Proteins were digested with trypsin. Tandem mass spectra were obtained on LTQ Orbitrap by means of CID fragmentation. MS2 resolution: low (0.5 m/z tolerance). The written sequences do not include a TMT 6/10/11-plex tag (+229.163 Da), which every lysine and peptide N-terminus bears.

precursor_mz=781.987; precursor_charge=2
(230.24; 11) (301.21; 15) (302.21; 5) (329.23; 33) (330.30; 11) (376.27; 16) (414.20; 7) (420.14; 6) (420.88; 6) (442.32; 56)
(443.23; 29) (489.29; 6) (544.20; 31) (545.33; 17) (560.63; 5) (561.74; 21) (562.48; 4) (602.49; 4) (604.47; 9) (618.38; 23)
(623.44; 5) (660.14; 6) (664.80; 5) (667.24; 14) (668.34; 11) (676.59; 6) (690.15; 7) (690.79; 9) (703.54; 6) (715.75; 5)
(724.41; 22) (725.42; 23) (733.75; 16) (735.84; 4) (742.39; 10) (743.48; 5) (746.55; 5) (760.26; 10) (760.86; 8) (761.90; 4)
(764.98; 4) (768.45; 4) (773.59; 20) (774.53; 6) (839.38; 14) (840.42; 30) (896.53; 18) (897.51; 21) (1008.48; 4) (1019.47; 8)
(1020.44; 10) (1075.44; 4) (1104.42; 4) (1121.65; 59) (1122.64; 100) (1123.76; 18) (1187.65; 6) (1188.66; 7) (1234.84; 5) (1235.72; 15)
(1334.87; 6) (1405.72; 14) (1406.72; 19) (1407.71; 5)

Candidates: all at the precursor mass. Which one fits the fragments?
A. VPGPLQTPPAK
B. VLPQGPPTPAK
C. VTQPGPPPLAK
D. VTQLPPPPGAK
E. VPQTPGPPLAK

Answer: B
Matched ions (b and y): 7 for A, 15 for B, 5 for C, 5 for D and 5 for E.

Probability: 99%
Ions assigned: 376.27: y1; 544.20: y3; 742.39: y5; 839.38: y6; 896.53: y7; 1121.65: y9; 1234.84: y10; 329.23: b1; 442.32: b2; 724.41: b5; 1019.47: b8; 1187.65: b10; 725.42: y5-NH3; 301.21: a1; 414.20: a2; 743.48: y5 13C